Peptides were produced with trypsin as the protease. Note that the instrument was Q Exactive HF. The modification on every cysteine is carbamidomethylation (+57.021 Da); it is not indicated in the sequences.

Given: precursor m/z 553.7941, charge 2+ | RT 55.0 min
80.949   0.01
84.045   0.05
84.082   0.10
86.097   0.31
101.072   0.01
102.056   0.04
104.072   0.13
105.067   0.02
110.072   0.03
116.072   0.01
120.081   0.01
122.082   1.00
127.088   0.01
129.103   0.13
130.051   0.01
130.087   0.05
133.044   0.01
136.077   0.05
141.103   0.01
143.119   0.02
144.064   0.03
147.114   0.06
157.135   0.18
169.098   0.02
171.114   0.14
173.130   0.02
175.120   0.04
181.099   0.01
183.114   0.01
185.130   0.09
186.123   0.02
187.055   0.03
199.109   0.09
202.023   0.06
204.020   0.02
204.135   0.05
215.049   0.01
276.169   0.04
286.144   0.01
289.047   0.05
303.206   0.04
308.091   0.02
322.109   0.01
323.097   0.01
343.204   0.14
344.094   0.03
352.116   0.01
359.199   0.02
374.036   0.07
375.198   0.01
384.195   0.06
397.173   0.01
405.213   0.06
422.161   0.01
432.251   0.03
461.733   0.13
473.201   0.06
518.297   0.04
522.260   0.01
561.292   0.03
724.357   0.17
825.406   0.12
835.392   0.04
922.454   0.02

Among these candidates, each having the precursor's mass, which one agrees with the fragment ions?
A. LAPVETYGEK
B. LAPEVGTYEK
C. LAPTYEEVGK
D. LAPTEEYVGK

Which one? C, LAPTYEEVGK.

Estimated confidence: almost certain
Peak annotations: Imm-E-H2O (84.045), Imm-K-NH3 (84.082), Imm-L/I (86.097), Imm-E (102.056), y(1)-H2O+ (129.103), y(1)-NH3+ (130.087), Imm-Y (136.077), y(1)+ (147.114), a(2)+ (157.135), b(2)+ (185.130), y(2)-H2O+ (186.123), y(2)+ (204.135), internal-EVG (286.144), y(3)+ (303.206), internal-YEE (422.161), y(4)+ (432.251), y(8)++ (461.733), y(5)+ (561.292), y(6)+ (724.357), y(7)+ (825.406), y(8)+ (922.454)